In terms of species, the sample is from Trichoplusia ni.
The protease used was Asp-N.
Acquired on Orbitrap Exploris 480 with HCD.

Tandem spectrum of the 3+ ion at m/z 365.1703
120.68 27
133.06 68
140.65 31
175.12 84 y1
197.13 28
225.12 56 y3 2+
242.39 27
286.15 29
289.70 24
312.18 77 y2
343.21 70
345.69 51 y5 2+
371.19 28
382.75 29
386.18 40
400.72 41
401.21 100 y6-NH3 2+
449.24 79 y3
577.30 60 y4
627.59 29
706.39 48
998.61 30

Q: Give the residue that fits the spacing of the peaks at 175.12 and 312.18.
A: A difference of 137.06 is observed; it matches histidine (H), residue mass 137.06.

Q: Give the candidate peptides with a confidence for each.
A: DC[+57.0215]QLQHHR 0.99

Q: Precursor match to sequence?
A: The theoretical m/z is 365.1700, which gives an error of +0.7 ppm.

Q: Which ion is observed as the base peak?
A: The ion at m/z 401.21 is y6-NH3 2+, corresponding to the last 6 residues (QLQHHR), charge 2+ after loss of ammonia.